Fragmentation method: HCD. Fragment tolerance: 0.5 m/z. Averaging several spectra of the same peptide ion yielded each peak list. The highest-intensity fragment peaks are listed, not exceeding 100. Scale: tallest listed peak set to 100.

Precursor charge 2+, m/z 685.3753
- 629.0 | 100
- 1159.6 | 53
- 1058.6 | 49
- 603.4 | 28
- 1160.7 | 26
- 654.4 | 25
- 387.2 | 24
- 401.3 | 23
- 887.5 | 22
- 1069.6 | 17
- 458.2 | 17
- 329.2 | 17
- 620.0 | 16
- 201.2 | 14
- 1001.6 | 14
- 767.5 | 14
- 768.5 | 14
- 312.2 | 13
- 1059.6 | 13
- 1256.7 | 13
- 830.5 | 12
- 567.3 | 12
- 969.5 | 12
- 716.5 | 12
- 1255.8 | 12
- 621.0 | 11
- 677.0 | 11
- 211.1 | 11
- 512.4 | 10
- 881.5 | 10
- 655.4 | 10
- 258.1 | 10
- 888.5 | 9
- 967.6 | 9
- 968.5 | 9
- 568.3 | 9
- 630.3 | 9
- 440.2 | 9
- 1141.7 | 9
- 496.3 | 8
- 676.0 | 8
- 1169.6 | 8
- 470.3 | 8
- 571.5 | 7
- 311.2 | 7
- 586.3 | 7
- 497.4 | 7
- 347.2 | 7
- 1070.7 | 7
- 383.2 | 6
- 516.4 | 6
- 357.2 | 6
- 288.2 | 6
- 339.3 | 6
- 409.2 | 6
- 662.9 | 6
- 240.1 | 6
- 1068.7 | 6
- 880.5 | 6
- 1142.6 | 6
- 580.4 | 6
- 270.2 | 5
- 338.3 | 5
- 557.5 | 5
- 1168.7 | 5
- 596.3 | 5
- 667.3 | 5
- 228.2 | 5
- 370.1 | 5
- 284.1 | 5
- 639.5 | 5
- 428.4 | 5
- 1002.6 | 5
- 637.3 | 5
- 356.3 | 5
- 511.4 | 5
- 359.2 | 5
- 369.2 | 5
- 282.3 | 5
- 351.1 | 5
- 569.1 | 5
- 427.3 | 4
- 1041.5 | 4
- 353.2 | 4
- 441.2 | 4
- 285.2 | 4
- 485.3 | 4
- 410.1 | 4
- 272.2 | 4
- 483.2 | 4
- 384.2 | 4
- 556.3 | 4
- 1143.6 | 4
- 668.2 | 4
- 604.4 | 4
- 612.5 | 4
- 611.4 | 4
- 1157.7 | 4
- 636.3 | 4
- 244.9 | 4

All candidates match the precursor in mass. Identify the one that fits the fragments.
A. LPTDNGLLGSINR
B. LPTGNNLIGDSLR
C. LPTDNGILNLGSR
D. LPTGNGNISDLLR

D, which is LPTGNGNISDLLR.

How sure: confident, 99%
Marked peaks:
| m/z | ion |
|---|---|
| 288.2 | y2 +LR |
| 401.3 | y3 +L |
| 516.4 | y4 +D |
| 603.4 | y5 +S |
| 716.5 | y6 +I |
| 830.5 | y7 +N |
| 887.5 | y8 +G |
| 1001.6 | y9 +N |
| 1058.6 | y10 +G |
| 1159.6 | y11 +T |
| 580.4 | y11^2+ |
| 1256.7 | y12 +P |
| 629.0 | y12^2+ |
| 211.1 | b2 +LP |
| 312.2 | b3 +T |
| 369.2 | b4 +G |
| 483.2 | b5 +N |
| 654.4 | b7 +GN |
| 767.5 | b8 +I |
| 969.5 | b10 +SD |
| 270.2 | y2-H2O |
| 1141.7 | y11-H2O |
| 620.0 | y12-H2O^2+ |
| 351.1 | b4-H2O |
| 636.3 | b7-H2O |
| 637.3 | b7-NH3 |
| 512.4 | a6 |
| 604.4 | y5 13C |
| 655.4 | b7 13C |
| 888.5 | y8 13C |
| 1002.6 | y9 13C |
| 1059.6 | y10 13C |
| 1160.7 | y11 13C |